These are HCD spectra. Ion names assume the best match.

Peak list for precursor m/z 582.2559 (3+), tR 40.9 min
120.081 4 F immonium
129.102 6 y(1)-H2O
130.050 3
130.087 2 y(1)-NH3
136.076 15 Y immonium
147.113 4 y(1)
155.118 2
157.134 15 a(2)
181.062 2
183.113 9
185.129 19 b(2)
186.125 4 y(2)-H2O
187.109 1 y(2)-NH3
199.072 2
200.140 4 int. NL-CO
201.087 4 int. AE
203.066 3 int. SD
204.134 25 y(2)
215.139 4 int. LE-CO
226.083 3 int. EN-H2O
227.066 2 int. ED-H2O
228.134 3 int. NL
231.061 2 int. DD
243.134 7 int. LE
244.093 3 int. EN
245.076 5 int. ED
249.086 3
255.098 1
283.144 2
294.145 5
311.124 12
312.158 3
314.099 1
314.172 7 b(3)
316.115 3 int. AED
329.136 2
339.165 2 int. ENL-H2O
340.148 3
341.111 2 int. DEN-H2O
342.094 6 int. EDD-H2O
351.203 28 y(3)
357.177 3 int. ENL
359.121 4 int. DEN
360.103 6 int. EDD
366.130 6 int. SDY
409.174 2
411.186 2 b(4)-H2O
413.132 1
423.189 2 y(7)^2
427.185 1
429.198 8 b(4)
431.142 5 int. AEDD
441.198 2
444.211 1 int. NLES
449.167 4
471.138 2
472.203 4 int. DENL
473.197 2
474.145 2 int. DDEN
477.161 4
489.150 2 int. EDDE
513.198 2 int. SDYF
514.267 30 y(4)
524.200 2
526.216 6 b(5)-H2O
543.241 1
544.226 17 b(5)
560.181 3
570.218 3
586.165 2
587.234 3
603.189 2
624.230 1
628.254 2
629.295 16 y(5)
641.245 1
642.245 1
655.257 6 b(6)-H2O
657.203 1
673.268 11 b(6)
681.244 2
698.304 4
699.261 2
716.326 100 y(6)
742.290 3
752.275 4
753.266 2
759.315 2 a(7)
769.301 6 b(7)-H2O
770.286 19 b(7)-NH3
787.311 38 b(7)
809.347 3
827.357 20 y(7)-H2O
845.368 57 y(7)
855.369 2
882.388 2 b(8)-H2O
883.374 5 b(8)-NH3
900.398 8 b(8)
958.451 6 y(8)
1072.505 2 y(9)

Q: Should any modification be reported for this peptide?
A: Modifications to report: none.

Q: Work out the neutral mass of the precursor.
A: Using (m/z − 1.00728) × 3, the mass is 1743.746 Da.

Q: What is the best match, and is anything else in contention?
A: {"IAEDDENLESDYFGK": "very strong"}

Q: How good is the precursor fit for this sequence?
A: The deviation from the calculated m/z of 582.2565 is -1.0 ppm.